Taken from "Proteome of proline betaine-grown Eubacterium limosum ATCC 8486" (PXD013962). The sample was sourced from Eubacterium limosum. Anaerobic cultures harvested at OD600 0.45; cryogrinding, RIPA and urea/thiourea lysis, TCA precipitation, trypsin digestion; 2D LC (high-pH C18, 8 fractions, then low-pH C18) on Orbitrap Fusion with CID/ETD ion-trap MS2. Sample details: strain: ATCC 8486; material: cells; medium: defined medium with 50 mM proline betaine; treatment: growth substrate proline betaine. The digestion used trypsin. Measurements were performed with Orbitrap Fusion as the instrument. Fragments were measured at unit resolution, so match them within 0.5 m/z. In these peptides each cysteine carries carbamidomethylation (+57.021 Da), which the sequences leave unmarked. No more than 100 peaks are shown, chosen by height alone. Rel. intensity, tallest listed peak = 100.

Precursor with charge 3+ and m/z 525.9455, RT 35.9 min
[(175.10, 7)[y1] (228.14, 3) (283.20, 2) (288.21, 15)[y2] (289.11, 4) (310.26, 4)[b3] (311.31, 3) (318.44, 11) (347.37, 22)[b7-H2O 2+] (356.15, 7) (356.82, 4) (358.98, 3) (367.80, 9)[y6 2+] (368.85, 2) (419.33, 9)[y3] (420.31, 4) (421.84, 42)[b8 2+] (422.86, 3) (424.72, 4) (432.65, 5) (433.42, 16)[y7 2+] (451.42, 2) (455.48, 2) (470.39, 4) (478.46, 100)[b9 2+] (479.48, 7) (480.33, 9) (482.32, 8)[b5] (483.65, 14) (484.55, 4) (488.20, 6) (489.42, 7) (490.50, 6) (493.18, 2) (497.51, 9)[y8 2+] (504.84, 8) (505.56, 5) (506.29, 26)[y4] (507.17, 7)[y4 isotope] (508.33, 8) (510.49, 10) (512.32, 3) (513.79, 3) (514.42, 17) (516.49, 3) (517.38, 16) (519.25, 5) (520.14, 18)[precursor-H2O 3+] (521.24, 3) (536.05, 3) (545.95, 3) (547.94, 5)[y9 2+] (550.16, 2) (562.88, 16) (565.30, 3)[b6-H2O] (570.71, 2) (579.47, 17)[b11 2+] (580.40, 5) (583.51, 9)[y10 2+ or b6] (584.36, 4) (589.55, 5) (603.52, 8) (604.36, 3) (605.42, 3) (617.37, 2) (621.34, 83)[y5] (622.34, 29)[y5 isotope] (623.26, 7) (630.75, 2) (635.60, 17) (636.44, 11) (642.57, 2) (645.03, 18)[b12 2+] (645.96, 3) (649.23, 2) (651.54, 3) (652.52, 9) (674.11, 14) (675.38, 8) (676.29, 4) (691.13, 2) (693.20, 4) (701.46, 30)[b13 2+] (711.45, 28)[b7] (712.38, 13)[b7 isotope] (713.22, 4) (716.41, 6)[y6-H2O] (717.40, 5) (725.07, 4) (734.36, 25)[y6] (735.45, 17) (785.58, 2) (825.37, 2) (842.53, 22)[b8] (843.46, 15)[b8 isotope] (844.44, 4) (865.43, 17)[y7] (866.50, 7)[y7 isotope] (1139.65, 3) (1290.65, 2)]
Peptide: PVITATQMLDSMIR [confident]
Elemental formula: C67H118N18O21S2
Explained intensity: 61%
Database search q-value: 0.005
Protein: Pyruvate kinase (B2M23_14070, A0AAC9QVP6)
Precursor neutral mass: 1574.815 Da
Residues the ladder does not order: P1-I3, T4-A5